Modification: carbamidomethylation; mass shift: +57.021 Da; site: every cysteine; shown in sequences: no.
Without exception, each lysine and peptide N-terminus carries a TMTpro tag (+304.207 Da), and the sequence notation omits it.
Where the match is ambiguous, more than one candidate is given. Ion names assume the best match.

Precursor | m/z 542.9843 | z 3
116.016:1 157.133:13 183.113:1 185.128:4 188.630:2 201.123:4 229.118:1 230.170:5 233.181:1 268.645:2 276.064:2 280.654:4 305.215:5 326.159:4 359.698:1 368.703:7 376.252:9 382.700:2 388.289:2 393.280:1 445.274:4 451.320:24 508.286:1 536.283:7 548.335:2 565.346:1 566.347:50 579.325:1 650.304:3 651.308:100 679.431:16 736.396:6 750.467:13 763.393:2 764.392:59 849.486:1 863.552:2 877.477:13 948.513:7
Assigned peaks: 157.133 is LA-CO internal | 185.128 is LA internal | 201.123 is DI-CO internal | 229.118 is DI internal | 276.064 is CD internal | 305.215 is cleaved tag | 376.252 is b1 | 451.320 is y1 | 508.286 is a2 | 536.283 is b2 | 548.335 is y2-H2O | 566.347 is y2 | 651.308 is b3 | 679.431 is y3 | 736.396 is a4 | 750.467 is y4 | 764.392 is b4 | 849.486 is a5 | 863.552 is y5 | 877.477 is b5 | 948.513 is b6
Peptide call: ACDILAIDK
Est. probability: 99%
Next best: none
Monoisotopic mass: 1625.9308 Da | Precursor mass error: +0.2 ppm | Intensity explained: 88% | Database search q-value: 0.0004 | Protein match: DNA fragmentation factor subunit alpha (DFFA, O00273) | Residues: 46-54 | Taxon: Homo sapiens | Neutral mass: 1625.931 Da

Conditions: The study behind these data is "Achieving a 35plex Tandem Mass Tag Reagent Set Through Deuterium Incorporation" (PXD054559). Sample organism: Homo sapiens. Peptides were produced with trypsin as the protease. Ion dissociation was performed by HCD.